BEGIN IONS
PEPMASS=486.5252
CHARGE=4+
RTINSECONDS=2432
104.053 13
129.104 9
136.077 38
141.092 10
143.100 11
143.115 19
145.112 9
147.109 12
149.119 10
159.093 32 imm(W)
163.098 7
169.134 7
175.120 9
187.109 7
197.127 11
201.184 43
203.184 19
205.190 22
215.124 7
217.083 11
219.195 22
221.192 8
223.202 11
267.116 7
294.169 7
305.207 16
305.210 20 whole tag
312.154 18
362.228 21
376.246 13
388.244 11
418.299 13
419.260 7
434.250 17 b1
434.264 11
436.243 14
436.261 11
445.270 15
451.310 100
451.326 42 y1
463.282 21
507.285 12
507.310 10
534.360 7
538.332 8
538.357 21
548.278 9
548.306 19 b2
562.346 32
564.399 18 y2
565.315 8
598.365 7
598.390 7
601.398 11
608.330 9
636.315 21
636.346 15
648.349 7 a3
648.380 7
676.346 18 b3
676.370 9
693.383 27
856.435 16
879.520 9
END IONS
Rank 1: (+304.21)-ENQWFDVGVIK(+304.21)
Assignment confidence: almost certain
Theoretical neutral mass: 1942.0774 Da; Precursor mass error: -2.9 ppm; Bonds covered: 5 of 10; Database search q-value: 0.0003; Protein match: Fibronectin type-III domain-containing protein (HCFC1, A0ABI7VWJ8); Organism: Felis catus; Stretches of unproven order: W4-V9

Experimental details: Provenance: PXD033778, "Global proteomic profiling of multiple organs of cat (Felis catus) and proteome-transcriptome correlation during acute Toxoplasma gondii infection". The biological material was derived from Felis catus. Conditions of this sample: time: 7 days post-infection. Enzyme: trypsin. Spectra were acquired on TripleTOF 5600.